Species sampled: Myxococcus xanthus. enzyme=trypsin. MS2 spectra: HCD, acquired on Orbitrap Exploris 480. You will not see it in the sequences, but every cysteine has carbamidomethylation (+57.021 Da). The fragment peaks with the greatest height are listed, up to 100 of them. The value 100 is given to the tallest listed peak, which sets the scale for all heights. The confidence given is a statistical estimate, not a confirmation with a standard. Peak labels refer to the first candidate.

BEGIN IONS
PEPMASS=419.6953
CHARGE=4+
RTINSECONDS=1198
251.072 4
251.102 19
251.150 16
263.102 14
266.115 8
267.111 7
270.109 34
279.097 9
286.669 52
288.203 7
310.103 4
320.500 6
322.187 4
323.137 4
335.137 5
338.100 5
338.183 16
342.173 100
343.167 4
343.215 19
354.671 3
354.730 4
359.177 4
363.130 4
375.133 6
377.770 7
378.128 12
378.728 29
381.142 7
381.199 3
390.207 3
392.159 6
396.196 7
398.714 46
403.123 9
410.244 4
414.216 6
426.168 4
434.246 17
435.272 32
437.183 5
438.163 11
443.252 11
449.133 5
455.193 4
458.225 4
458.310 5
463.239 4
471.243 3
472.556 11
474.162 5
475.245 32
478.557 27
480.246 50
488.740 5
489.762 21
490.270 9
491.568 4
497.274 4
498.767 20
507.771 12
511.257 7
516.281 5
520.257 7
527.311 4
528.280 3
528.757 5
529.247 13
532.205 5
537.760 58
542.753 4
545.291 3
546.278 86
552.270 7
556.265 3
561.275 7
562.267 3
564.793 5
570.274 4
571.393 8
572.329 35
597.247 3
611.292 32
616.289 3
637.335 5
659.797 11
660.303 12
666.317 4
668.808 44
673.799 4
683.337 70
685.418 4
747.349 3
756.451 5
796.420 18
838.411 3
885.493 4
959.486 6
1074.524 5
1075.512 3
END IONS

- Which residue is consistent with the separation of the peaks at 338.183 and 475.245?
  Peak-to-peak difference 137.062; matches histidine (H), residue mass 137.059.

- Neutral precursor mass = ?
  That works out to 1674.752 Da: (m/z − 1.00728) × 4.

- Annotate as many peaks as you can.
  251.102 [internal-DY-CO]; 251.150 [internal-LH]; 263.102 [internal-DF]; 270.109 [internal-GPD]; 279.097 [internal-DY]; 320.500 [y7^3]; 322.187 [internal-LHA]; 323.137 [b4-NH3]; 338.183 [y2]; 342.173 [y5^2]; 378.128 [internal-DFD]; 398.714 [y6^2]; 414.216 [internal-YLH]; 426.168 [internal-FDY]; 437.183 [b5-H2O]; 438.163 [b5-NH3]; 455.193 [b5]; 475.245 [y3]; 478.557 [y11^3]; 480.246 [y7^2]; 528.757 [y8-H2O^2]; 529.247 [y4-NH3]; 537.760 [y8^2]; 546.278 [y4]; 611.292 [y9^2]; 659.797 [y10-H2O^2]; 660.303 [y10-H2O^2+i]; 666.317 [y5-NH3]; 668.808 [y10^2]; 683.337 [y5]; 796.420 [y6]; 959.486 [y7]

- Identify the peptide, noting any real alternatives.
  - GQGPDFDYLHAHYR, 0.99
Looks chimeric with: ENEEAIHFLR/3 at m/z 419.88, with 288.203 [y2]; 435.272 [y3]; 572.329 [y4]; 685.418 [y5]; 756.451 [y6]; 885.493 [y7]